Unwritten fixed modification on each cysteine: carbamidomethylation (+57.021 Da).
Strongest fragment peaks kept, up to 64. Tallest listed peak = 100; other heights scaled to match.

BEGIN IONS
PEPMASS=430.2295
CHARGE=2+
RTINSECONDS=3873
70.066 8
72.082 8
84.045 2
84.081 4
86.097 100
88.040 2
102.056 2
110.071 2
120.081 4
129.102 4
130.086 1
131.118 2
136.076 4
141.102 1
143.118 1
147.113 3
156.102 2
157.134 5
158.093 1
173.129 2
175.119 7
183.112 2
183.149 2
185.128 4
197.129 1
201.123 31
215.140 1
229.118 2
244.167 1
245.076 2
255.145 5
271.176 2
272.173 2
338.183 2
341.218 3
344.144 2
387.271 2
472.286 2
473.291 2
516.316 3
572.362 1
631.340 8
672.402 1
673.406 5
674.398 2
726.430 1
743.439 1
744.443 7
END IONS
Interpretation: DIDEVIR (very likely)
Modifications: none; Formula: C36H62N10O14; Theoretical neutral mass: 858.4447 Da; Error: -0.3 ppm; Share of listed intensity explained: 67%; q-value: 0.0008; Measured neutral mass: 858.444 Da
Peak labels:
72.082	immonium V
84.045	immonium E-18
86.097	immonium L/I
88.040	a1
102.056	immonium E
158.093	y1-17
175.119	y1
201.123	a2
229.118	b2
245.076	DE internal
271.176	y2-17
344.144	b3
387.271	y3
516.316	y4
631.340	y5

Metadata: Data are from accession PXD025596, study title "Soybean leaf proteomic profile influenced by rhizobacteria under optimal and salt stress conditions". This sample is of Glycine max origin. The sample: material: leaf; setting: growth chamber, vermiculite; time: 28 days after planting. Digestion was done with trypsin. The instrument used was Q Exactive HF.